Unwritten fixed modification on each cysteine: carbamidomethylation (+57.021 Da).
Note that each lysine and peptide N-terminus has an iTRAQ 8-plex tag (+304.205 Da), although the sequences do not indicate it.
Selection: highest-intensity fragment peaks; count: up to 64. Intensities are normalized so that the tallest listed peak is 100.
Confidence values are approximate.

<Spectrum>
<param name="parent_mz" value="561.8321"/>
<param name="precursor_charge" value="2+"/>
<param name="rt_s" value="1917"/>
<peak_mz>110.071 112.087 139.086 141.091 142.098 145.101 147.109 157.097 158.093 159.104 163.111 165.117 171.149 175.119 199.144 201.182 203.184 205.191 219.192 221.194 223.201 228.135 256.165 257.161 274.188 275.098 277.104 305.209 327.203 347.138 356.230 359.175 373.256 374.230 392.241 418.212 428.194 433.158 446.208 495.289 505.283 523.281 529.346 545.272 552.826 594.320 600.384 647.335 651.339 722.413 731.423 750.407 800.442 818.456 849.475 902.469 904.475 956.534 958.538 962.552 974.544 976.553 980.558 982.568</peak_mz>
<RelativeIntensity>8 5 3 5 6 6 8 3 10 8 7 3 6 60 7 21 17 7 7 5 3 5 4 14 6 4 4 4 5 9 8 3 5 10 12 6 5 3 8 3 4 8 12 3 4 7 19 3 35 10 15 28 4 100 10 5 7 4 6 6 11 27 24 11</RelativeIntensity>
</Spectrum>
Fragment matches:
175.119: y1
274.188: y2
373.256: y3
529.346: y5
600.384: y6
731.423: y7
392.241: b1
523.281: b2
594.320: b3
651.339: b4
750.407: b5
849.475: b6
158.093: y1-NH3
257.161: y2-NH3
356.230: y3-NH3
505.283: b2-H2O
495.289: a2
722.413: a5
552.826: parent-H2O(2+)
228.135: internal AGV
256.165: internal GVV
327.203: internal AGVV
359.175: internal MAGV
112.087: imm R-NH3
Candidate: SMAGVVVR, probability 0.99
Modifications: only the fixed ones
Share of listed intensity explained: 43%
Cleavages seen: 7 of 7
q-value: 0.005
Precursor neutral mass: 1121.650 Da
Residues whose order the peaks leave open: none

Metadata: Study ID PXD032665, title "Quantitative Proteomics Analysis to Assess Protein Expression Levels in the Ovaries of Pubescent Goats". In terms of species, the sample is from Capra hircus. Sample conditions: strain: Anhui white goat; material: ovary; itraq mix: prepubertal and pubertal ovaries. The digestion used trypsin. The instrument was Q Exactive HF.